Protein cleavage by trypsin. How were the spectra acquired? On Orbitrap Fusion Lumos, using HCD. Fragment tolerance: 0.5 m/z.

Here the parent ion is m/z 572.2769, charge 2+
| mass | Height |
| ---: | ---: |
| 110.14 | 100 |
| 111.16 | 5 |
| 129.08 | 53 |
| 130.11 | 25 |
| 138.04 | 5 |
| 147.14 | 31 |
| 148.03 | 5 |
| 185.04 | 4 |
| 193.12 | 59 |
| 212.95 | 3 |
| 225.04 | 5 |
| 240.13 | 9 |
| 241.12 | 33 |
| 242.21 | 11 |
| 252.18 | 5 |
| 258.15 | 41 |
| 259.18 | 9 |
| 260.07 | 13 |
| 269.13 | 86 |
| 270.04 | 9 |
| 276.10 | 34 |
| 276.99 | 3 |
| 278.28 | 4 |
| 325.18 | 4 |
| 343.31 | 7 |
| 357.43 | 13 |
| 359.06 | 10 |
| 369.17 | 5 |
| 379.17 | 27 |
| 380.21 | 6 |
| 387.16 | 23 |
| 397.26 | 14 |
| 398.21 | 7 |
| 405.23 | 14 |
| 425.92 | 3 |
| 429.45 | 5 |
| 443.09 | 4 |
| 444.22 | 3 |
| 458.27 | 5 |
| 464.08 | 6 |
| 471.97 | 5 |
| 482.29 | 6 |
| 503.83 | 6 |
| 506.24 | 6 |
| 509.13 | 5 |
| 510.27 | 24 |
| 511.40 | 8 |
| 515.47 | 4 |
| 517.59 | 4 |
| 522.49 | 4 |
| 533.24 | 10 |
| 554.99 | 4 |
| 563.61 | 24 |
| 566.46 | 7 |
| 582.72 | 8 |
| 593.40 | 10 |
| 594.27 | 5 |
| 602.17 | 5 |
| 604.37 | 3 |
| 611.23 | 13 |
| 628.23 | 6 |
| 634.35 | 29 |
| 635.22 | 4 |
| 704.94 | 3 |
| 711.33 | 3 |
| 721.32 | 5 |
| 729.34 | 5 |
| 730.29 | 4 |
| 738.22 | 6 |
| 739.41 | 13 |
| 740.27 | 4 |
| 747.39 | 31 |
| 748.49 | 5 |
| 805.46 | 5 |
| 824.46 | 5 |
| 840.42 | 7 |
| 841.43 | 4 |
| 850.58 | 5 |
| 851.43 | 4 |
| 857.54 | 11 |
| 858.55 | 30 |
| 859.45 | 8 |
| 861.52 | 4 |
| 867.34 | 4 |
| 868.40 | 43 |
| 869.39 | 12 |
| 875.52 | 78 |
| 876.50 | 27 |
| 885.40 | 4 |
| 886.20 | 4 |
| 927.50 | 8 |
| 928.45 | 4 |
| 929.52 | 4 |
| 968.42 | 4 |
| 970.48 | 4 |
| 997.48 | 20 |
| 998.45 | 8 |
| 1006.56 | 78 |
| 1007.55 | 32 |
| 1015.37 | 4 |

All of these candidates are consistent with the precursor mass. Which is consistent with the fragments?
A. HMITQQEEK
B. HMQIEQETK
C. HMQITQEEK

Best fit: C
The number of matched b and y ions is 13 for A, 10 for B and 16 for C.

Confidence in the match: 0.99
Peak annotations: 129.08 (y1-H2O); 147.14 (y1); 241.12 (a2); 258.15 (y2-H2O or y4-H2O++); 269.13 (b2); 276.10 (y2); 369.17 (a3); 379.17 (b3-H2O); 387.16 (y3-H2O); 397.26 (b3); 405.23 (y3); 482.29 (a4); 510.27 (b4); 511.40 (b4 iso1); 533.24 (y4); 563.61 (precursor-H2O++); 593.40 (b5-H2O); 611.23 (b5); 634.35 (y5); 635.22 (y5 iso1); 721.32 (b6-H2O); 729.34 (y6-H2O); 739.41 (b6); 740.27 (b6 iso1); 747.39 (y6); 748.49 (y6 iso1); 840.42 (a7); 857.54 (y7-H2O); 868.40 (b7); 869.39 (b7 iso1); 875.52 (y7); 876.50 (y7 iso1); 997.48 (b8); 998.45 (b8 iso1); 1006.56 (y8); 1007.55 (y8 iso1)